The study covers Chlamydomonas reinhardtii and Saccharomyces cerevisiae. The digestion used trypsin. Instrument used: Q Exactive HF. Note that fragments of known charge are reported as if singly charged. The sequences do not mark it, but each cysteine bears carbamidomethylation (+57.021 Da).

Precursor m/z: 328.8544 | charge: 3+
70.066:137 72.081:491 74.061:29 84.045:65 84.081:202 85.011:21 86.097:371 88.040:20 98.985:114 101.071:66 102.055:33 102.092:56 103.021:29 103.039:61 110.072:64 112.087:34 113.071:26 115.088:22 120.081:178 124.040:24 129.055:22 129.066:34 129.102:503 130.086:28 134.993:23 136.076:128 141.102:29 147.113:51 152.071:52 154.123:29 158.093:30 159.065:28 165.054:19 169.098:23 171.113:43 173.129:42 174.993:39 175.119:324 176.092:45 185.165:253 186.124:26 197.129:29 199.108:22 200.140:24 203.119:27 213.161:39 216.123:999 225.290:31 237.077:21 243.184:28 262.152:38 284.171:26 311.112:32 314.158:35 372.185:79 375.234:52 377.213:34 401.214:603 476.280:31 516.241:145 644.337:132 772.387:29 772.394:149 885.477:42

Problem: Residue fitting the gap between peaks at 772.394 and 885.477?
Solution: For a gap of 113.083, the match is leucine or isoleucine (L/I), with residue mass 113.084.

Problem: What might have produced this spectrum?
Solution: VLGAKDPER
Confidence: 0.99

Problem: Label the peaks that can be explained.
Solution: imm. P at 70.066; imm. V at 72.081; imm. E-H2O at 84.045; imm. K-NH3 at 84.081; imm. L/I at 86.097; imm. D at 88.040; GA-CO internal at 101.071; imm. E at 102.055; imm. R-NH3 at 112.087; GA internal at 129.066; y1-NH3 at 158.093; LG internal at 171.113; y1 at 175.119; a2 at 185.165; AK internal at 200.140; b2 at 213.161; y5-NH3²⁺ at 314.158; GAKD internal at 372.185; y3 at 401.214; y4 at 516.241; y5 at 644.337; y7 at 772.394; y8 at 885.477

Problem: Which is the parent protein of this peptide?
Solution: tRNA (guanine(10)-N(2))-methyltransferase (TRM11, Q12463, Saccharomyces cerevisiae), residues 302 to 310.

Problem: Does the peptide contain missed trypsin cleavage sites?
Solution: 1, namely after K5.

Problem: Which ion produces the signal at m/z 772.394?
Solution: The ion y7 accounts for m/z 772.394: the last 7 residues (GAKDPER), charge 1+.